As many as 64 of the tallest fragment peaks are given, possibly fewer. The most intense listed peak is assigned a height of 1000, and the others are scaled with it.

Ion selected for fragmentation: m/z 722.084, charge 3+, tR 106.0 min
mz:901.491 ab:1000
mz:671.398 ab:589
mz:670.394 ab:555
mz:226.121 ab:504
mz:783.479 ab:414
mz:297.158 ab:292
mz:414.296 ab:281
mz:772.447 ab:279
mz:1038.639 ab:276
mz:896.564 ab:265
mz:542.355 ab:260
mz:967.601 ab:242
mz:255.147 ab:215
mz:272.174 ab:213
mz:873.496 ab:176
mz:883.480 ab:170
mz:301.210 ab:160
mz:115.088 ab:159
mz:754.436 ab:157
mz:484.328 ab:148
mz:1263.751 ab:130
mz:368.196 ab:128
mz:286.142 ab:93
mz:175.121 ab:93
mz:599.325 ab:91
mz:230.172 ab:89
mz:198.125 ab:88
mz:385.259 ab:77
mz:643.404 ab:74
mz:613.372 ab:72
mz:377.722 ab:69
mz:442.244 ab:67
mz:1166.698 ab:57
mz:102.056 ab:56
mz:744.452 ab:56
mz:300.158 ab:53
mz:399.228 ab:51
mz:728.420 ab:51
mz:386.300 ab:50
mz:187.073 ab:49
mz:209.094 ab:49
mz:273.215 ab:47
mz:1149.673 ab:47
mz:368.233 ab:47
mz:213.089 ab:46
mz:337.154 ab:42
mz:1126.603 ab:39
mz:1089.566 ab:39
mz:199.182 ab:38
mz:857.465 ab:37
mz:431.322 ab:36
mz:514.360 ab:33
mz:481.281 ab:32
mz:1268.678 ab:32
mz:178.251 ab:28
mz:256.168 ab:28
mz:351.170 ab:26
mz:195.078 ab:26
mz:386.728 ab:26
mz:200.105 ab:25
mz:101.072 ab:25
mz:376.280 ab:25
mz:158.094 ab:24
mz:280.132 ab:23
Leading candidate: [TMT6plex]-AIQETEPQAALIGEVLPR (confidence 0.99)
Modified residues: a TMT 6/10/11-plex tag on the N-terminus | Molecular formula: C93[13C]4H163N24[15N]O30 | Calculated mass: 2163.2102 Da | Explained intensity: 90%
Identified fragments: 175.121 y1, 272.174 y2, 385.259 y3, 484.328 y4, 613.372 y5, 670.394 y6, 783.479 y7, 896.564 y8, 967.601 y9, 1038.639 y10, 1166.698 y11, 1263.751 y12, 301.210 b1, 414.296 b2, 542.355 b3, 671.398 b4, 772.447 b5, 901.491 b6, 1126.603 b8, 1268.678 b10, 158.094 y1-NH3, 255.147 y2-NH3, 368.233 y3-NH3, 1149.673 y11-NH3, 754.436 b5-H2O, 883.480 b6-H2O, 273.215 a1, 386.300 a2, 514.360 a3, 643.404 a4, 744.452 a5, 873.496 a6, 187.073 internal GE, 198.125 internal PQ-CO, 200.105 internal QA, 226.121 internal PQ, 256.168 internal AAL, 286.142 internal GEV, 297.158 internal PQA, 300.158 internal IGE, 368.196 internal PQAA, 399.228 internal IGEV, 481.281 internal PQAAL, 101.072 Imm-Q, 102.056 Imm-E, 230.172 whole tag

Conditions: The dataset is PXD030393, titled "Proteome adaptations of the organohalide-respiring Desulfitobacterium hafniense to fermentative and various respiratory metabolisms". The sample material stems from Desulfitobacterium hafniense DCB-2. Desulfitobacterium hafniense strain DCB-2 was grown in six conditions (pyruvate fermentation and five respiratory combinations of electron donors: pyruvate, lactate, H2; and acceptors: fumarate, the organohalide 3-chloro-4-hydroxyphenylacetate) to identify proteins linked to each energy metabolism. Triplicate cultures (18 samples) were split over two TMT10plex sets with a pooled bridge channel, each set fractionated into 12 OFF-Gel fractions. Recorded for this sample: strain: DCB-2; material: cells; extract: OFF-Gel peptide fraction; fraction: 01. The protease used was trypsin. Precursors were fragmented using HCD; instrument: Orbitrap Fusion Lumos.